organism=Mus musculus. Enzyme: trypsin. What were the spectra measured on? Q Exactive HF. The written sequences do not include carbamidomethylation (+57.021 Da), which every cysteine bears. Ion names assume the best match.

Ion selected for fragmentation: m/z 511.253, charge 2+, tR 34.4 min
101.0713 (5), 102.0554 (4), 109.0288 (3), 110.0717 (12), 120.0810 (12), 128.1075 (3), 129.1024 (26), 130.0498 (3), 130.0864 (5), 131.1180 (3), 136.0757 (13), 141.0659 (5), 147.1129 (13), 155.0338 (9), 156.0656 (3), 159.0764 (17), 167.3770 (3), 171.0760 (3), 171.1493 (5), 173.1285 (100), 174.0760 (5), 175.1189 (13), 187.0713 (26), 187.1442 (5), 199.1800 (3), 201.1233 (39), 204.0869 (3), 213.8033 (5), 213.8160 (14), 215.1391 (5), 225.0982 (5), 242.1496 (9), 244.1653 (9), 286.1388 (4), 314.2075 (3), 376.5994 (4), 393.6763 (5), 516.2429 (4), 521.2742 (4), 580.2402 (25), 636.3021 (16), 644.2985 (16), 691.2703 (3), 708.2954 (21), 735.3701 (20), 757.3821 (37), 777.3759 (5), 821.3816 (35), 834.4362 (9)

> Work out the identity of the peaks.
y1 = 175.1189, y4 = 580.2402, y5 = 708.2954, y6 = 821.3816, b2 = 201.1233, b3 = 314.2075, y4-CH4SO = 516.2429, y5-CH4SO = 644.2985, y5-NH3 = 691.2703, y6-CH4SO = 757.3821, a2 = 173.1285, Imm-Q = 101.0713, Imm-E = 102.0554

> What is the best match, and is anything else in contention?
{"SILQEM[Oxidation]ER": 0.98}

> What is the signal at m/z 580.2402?
You are looking at y4 at m/z 580.2402, which corresponds to the last 4 residues (EMER), charge 1+.